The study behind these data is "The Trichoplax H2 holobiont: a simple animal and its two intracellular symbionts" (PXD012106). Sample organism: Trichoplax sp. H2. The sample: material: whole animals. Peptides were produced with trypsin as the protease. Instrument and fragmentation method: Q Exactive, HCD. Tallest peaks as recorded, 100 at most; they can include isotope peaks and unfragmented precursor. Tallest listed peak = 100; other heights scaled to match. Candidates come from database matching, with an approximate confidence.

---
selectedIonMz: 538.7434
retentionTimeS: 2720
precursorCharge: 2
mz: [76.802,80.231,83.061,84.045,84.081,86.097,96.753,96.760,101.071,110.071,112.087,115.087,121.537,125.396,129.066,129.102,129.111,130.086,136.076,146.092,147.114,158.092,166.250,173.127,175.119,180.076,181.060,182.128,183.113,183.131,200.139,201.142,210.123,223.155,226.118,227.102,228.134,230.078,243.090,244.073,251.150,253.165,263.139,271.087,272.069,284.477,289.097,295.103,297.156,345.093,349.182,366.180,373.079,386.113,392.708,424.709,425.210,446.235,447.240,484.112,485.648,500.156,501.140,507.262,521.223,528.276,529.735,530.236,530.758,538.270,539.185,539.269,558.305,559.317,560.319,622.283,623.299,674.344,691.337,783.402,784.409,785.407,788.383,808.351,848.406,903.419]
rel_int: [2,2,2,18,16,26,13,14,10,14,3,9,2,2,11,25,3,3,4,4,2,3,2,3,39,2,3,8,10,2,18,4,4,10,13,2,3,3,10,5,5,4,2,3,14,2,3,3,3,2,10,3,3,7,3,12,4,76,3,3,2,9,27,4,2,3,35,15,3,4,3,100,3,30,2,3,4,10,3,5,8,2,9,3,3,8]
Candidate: QC(+57.02)NDLPSSR
Confidence in the match: 0.99
Modifications: carbamidomethylation on C2
Formula: C41H69N15O17S
Monoisotopic mass: 1075.4717 Da
Bond coverage: 6 of 8
Protein: Cytosol aminopeptidase domain-containing protein (TRIADDRAFT_64124, B3S3I0)
Measured neutral mass: 1075.472 Da
Peak annotations:
| m/z | ion |
|---|---|
| 175.119 | y1 |
| 349.182 | y3 |
| 446.235 | y4 |
| 559.317 | y5 |
| 674.344 | y6 |
| 788.383 | y7 |
| 289.097 | b2 |
| 158.092 | y1-NH3 |
| 271.087 | b2-H2O |
| 272.069 | b2-NH3 |
| 386.113 | b3-NH3 |
| 500.156 | b4-H2O |
| 501.140 | b4-NH3 |
| 101.071 | a1 |
| 529.735 | parent-H2O++ |
| 230.078 | internal ND |
| 84.045 | imm Q-NH3 |
| 86.097 | imm L/I |
| 112.087 | imm R-NH3 |
| 447.240 | y4 iso1 |
| 530.236 | parent-H2O++ iso1 |
| 560.319 | y5 iso1 |